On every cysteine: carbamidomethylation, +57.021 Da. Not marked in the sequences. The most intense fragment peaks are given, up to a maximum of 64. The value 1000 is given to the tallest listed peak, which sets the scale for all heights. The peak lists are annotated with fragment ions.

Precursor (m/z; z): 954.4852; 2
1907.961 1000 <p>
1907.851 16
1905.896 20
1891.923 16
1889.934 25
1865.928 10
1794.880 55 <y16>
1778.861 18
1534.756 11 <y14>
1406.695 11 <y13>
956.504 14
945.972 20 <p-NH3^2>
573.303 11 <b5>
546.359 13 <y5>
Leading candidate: IPYQASEEETDVKTLGK (90%)
Molecular formula: C83H134N20O31 | Calculated mass: 1906.9524 Da | Precursor mass error: +1.8 ppm | Bonds covered: 5 of 16 | Taxon: Chryseobacterium nematophagum | Order taken from the database: P2-Y3, S6-V12, K13-K17

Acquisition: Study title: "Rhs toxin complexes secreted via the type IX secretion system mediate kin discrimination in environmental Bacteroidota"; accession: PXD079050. The sample analysed here came from Chryseobacterium nematophagum. Conditions of this sample: material: culture supernatant (secreted proteins); time: overnight culture; extract: TCA precipitation. Peptides were generated by digestion with trypsin. Data were collected on timsTOF HT.